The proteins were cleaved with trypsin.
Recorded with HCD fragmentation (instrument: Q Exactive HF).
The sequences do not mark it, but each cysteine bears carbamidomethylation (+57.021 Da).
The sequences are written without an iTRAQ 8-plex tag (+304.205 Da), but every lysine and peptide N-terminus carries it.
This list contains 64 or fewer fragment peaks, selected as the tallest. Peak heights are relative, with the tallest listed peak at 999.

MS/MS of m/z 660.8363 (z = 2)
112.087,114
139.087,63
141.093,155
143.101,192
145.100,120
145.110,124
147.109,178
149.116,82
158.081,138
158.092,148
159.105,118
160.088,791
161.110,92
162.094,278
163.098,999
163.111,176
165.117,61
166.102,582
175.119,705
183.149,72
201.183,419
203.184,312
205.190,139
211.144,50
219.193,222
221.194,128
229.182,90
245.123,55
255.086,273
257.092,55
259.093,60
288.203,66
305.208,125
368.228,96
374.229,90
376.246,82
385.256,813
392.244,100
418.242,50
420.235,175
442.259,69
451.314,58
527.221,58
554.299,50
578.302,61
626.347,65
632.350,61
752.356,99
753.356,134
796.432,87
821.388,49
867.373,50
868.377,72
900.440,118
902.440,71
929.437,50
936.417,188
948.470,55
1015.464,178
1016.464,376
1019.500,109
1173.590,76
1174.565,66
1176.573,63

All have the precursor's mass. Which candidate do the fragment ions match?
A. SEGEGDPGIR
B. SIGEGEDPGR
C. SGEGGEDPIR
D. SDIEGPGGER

C, peptide SGEGGEDPIR.

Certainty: very strong, 99%
Fragment matches: 175.12: y1, 288.20: y2, 385.26: y3, 929.44: y9, 392.24: b1, 578.30: b3, 821.39: b6, 936.42: b7, 158.09: y1-NH3, 368.23: y3-NH3, 1015.46: b8-H2O, 112.09: immonium R-NH3